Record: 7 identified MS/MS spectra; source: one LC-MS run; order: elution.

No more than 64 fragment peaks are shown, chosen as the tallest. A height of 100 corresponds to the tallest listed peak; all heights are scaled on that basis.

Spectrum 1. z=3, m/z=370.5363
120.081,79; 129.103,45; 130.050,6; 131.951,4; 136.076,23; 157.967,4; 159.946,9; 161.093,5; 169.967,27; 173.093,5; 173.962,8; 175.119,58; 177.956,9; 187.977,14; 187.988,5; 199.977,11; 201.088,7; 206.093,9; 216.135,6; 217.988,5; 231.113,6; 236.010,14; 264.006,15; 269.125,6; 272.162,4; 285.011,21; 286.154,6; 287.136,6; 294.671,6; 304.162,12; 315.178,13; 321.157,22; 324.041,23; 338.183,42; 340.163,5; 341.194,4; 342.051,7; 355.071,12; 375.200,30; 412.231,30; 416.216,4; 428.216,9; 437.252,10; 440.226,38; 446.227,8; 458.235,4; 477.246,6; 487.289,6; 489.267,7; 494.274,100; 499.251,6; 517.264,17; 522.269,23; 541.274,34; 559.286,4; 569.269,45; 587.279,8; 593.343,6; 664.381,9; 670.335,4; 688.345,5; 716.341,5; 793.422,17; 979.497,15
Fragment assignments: y4 494.27, y1 175.12, y2 338.18, Y immonium 136.08, y2-NH3 321.16, y7 793.42, b5 517.26, y3 437.25, b4-H2O 428.22, y6 664.38, b4 446.23, a5 489.27, y5 593.34, b5-H2O 499.25, y4-NH3 477.25, a2 161.09, internal SKEA 416.22
Possible sequences: {"TSKEAVGVYR": "99%"}
Modifications: none; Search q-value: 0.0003; Observed mass: 1108.587 Da
Likely also present: ETRAEFAER (3+, m/z 370.18): y2 304.16, y3 375.20, b4 458.24, y4 522.27, b5 587.28, y8 979.50

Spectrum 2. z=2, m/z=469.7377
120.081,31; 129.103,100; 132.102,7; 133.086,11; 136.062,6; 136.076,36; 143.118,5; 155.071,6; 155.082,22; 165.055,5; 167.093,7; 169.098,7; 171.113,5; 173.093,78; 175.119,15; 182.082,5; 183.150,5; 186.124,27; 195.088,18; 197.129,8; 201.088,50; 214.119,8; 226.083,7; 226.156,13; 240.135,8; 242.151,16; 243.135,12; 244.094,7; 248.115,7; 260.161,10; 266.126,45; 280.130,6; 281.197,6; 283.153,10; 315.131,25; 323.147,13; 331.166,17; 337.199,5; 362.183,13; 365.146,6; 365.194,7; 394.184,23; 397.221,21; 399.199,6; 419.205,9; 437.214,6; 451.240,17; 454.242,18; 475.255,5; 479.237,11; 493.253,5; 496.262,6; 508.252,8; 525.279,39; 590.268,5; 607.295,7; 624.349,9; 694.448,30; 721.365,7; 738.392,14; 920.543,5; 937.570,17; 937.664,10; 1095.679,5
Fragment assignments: a2 173.09, b2 201.09, internal AGH 266.13, y5 525.28, b3 315.13, internal AGHQ 394.18, y3 397.22, y4 454.24, y2-H2O 242.15, y7 738.39, internal GHQ 323.15, y2-NH3 243.14, y2 260.16, y6 624.35, y5-NH3 508.25, internal VAGH 365.19, y7-NH3 721.37, y1 132.10, y4-NH3 437.21
Possible sequences: {"AENVAGHQI": "99%"}
Modifications: none; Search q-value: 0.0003; Protein's organism: Homo sapiens; Observed mass: 937.461 Da

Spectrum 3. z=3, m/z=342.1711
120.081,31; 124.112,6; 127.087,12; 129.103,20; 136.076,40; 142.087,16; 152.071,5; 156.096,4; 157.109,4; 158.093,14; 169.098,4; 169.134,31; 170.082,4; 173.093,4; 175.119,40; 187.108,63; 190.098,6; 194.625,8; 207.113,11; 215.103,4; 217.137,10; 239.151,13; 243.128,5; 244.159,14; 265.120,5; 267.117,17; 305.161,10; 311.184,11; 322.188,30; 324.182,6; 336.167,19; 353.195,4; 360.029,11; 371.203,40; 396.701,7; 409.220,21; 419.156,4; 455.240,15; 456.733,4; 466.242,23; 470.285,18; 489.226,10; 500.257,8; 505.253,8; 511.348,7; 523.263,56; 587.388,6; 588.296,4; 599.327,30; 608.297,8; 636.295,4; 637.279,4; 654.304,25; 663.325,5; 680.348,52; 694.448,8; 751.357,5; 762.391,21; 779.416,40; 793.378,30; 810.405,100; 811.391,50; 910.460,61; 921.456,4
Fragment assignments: y7 810.41, a2 187.11, y5 523.26, y1 175.12, b3 371.20, F immonium 120.08, y7-NH3 793.38, y2 322.19, y6 654.30, y4 466.24, y3 409.22, precursor-H2O+++ 336.17, y8++ 455.24, y1-NH3 158.09, y2-NH3 305.16, y5-H2O 505.25, y7-H2O++ 396.70, y6-H2O 636.30, y1-H2O 157.11, b3-H2O 353.20, b2 215.10, y6-NH3 637.28
Possible sequences: {"DVRMGGSFR": "99%"}
Modifications: none; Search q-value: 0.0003; Protein's organism: Homo sapiens; Observed mass: 1023.491 Da

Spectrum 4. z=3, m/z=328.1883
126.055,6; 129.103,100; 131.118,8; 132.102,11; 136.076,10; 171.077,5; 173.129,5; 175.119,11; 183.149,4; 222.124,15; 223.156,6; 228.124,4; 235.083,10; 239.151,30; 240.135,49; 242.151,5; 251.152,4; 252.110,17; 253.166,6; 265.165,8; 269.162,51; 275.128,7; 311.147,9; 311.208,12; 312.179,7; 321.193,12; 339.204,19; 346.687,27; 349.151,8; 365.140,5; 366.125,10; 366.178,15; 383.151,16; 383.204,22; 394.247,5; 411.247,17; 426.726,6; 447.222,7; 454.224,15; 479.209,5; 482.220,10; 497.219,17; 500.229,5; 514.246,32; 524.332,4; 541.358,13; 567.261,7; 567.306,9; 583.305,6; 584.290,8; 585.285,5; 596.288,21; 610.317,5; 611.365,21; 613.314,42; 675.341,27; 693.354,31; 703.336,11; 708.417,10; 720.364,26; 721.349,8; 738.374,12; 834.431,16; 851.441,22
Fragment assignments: y2 269.16, y5 613.31, y4 514.25, y3 383.20, y5-NH3 596.29, y4-NH3 497.22, internal MNH 383.15, b7-NH3 834.43, y3-NH3 366.18, y1 132.10, internal VMNH 482.22, y7-NH3++ 426.73, b2 242.15, y2-H2O 251.15
Possible sequences: {"LQKVMNHI": "99%"}
Modifications: none; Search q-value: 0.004; Protein's organism: Homo sapiens; Observed mass: 981.543 Da

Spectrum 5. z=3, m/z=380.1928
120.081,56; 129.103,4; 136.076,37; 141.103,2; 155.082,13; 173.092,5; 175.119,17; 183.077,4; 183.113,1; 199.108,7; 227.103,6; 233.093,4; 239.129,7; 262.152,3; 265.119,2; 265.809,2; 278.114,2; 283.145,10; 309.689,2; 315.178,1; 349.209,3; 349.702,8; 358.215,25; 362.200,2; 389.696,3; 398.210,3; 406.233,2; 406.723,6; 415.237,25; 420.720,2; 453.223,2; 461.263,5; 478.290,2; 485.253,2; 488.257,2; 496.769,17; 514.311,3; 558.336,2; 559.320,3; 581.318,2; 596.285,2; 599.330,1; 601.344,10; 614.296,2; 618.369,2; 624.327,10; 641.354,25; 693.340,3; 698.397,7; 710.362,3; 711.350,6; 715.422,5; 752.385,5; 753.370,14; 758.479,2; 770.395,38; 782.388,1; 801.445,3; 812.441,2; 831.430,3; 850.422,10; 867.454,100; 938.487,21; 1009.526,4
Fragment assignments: y6 867.45, F immonium 120.08, y5 770.40, Y immonium 136.08, y4 641.35, y7 938.49, y1 175.12, y5-NH3 753.37, y6-NH3 850.42, y4-NH3 624.33, internal PE-CO 199.11, internal PE 227.10, y5-H2O 752.39, y3-NH3 461.26, a2 173.09, y8 1009.53, b2-H2O 183.08, internal PEYFR 693.34, internal EYFR 596.29, y3 478.29
Possible sequences: {"EAAPEYFRR": "99%"}
Modifications: none; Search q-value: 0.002; Protein's organism: Homo sapiens; Observed mass: 1137.557 Da

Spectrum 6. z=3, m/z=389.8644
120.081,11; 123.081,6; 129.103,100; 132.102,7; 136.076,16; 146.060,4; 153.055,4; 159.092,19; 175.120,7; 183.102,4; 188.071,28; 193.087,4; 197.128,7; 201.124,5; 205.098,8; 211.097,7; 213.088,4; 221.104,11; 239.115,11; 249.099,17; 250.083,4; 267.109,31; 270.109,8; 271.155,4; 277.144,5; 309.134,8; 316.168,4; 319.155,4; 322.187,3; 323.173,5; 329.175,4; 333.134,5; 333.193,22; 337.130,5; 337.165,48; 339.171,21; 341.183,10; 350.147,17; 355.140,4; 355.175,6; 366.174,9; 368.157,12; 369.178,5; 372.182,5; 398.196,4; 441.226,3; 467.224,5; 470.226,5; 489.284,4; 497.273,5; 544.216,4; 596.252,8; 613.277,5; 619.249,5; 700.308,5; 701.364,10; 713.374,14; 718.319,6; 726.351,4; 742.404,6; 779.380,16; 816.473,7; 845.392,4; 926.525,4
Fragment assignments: y2 333.19, W immonium 159.09, y6 701.36, b3 366.17, y1 205.10, b7-H2O 718.32, b4 467.22, a2 201.12, y4 489.28, y2-NH3 316.17
Possible sequences: {"VEHTPDGVKW": "90%"}
Modifications: none; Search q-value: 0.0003; Protein's organism: Homo sapiens; Observed mass: 1166.571 Da

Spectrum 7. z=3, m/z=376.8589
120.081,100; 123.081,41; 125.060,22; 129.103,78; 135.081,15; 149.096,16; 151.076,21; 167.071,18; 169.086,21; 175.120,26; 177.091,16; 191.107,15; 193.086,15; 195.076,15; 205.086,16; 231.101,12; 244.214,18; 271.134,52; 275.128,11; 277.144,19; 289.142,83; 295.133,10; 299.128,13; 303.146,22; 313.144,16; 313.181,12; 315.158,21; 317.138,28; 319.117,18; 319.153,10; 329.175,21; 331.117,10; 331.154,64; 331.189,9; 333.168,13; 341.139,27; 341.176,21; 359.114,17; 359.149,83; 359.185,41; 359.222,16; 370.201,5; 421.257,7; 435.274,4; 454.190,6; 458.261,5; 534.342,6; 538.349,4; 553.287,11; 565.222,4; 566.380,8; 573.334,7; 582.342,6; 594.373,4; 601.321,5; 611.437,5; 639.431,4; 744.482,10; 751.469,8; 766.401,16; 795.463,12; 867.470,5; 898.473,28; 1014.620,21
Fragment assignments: F immonium 120.08, y7 898.47, y1 175.12, b2 231.10, y6 795.46, y4 582.34, y3 435.27
Possible sequences: {"ETCGRFLFR": "90%"}
Modifications: none; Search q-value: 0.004; Protein's organism: Homo sapiens; Observed mass: 1127.555 Da

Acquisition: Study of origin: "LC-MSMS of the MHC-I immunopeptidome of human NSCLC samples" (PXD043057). The sample under study is from Homo sapiens. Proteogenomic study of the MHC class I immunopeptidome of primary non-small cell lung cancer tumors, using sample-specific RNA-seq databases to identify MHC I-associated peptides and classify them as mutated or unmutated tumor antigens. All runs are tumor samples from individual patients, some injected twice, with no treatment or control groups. Experimental condition: material: lung tumor tissue; clinical group: non-small cell lung carcinoma; extract: MHC class I immunoprecipitation (W6/32), eluted peptides. A protease was not used on the sample before the peptides were measured. The data come from orbitrap.